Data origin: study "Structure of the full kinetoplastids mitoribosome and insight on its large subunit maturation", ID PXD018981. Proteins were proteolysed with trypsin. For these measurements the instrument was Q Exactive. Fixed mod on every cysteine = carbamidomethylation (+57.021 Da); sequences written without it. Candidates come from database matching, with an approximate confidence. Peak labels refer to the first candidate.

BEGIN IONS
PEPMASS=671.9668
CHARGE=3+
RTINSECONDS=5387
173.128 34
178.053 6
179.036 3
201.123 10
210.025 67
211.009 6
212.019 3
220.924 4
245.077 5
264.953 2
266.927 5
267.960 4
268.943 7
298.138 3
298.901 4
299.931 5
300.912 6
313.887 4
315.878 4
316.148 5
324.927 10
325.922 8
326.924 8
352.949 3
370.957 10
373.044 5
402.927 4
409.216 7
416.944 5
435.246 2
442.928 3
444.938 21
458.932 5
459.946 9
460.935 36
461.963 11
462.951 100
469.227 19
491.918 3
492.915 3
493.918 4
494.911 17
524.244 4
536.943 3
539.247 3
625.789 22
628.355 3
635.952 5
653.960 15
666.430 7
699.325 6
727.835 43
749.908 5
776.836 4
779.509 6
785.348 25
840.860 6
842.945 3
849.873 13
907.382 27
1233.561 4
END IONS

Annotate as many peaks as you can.
ion	m/z
y3	409.22
y4	524.24
y8^2+	469.23
y11^2+	625.79
y12^2+	699.33
y13^2+	727.84
y14^2+	785.35
y15^2+	849.87
y16^2+	907.38
b2	201.12
b3	316.15
y14-NH3^2+	776.84
y15-H2O^2+	840.86
b3-H2O	298.14
a2	173.13

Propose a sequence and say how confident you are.
SLDEN(deam)GFPTDARADDYAR, confident, 99%